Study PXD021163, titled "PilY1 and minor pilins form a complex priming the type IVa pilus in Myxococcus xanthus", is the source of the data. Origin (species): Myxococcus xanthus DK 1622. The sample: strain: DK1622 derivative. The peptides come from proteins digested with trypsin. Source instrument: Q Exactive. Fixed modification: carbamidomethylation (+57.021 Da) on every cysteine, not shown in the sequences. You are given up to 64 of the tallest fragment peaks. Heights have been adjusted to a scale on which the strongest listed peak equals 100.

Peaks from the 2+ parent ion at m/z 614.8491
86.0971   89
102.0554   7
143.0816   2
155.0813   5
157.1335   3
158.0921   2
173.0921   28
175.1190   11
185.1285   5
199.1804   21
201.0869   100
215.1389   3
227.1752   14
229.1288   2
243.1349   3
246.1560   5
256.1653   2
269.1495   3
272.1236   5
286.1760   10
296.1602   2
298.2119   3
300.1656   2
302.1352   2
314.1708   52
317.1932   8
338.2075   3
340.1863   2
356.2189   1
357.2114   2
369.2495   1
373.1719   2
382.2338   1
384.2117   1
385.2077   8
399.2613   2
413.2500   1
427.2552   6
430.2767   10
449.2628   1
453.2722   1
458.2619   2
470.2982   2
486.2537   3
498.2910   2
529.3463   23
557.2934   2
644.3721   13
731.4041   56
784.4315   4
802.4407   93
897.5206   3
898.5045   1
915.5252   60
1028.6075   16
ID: AEILASDVLAAR, probability 99%
Mods: none; Chemical formula: C53H93N15O18; Calculated monoisotopic mass: 1227.6823 Da; Explained intensity: 95%; Bond coverage: 10 of 11; From protein: Uncharacterized protein (MXAN_6751, Q1CXK5); Order not fixed by the main ion series: A1-E2
Explained peaks:
86.0971 imm L/I
102.0554 imm E
143.0816 int(AA)
157.1335 int(LA-CO)
158.0921 y(1)-NH3
173.0921 a(2)
175.1190 y(1)
185.1285 int(LA)
199.1804 int(IL-CO)
201.0869 b(2)
215.1389 int(EI-CO)
227.1752 int(IL)
229.1288 y(2)-NH3
243.1349 int(EI)
246.1560 y(2)
256.1653 int(LAA)
286.1760 a(3)
296.1602 b(3)-H2O
298.2119 int(ILA)
300.1656 y(3)-NH3
302.1352 int(SDV)
314.1708 b(3)
317.1932 y(3)
338.2075 int(EIL-H2O)
356.2189 int(EIL)
373.1719 int(ASDV)
399.2613 a(4)
413.2500 y(4)-NH3
427.2552 b(4)
430.2767 y(4)
449.2628 y(9)-H2O^2
458.2619 y(9)^2
470.2982 a(5)
498.2910 b(5)
529.3463 y(5)
644.3721 y(6)
731.4041 y(7)
784.4315 y(8)-H2O
802.4407 y(8)
897.5206 y(9)-H2O
898.5045 y(9)-NH3
915.5252 y(9)
1028.6075 y(10)